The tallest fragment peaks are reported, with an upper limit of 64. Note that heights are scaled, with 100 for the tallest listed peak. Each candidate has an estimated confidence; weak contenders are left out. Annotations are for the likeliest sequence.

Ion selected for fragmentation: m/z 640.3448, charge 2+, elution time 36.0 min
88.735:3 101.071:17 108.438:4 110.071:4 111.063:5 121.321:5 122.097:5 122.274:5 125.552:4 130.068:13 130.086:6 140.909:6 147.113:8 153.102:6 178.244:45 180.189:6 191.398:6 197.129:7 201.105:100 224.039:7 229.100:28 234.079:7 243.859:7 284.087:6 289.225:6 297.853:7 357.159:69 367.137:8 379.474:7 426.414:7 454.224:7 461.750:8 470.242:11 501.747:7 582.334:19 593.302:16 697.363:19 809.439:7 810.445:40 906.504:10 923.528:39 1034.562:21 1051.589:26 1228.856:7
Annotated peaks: 147.113 -> y1+ +K; 582.334 -> y5+; 697.363 -> y6+ +D; 810.445 -> y7+ +I; 923.528 -> y8+ +I; 1051.589 -> y9+ +Q; 229.100 -> b2+ +[Delta:H(2)C(2)]-AM; 357.159 -> b3+ +Q; 470.242 -> b4+ +I; 130.086 -> y1-NH3+; 906.504 -> y8-NH3+; 1034.562 -> y9-NH3+; 201.105 -> a2+; 367.137 -> int. DNH; 101.071 -> imm(Q); 110.071 -> imm(H)
Assignment: [Delta:H(2)C(2)]-AMQIIDNHLAK, probability 0.85; or other, probability 0.15
Modified residues: an acetaldehyde adduct on the N-terminus
Monoisotopic mass: 1278.6754 Da
Error: -0.3 ppm
Share of listed intensity explained: 65%
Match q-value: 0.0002

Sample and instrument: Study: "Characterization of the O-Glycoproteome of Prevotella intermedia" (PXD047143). Organism of origin: Prevotella intermedia ATCC 25611 = DSM 20706. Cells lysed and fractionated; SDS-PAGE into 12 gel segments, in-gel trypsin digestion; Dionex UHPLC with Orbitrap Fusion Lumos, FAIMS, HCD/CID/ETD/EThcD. Recorded for this sample: strain: ATCC 25611. The peptides come from proteins digested with trypsin. Measurements were performed with Orbitrap Fusion Lumos as the instrument.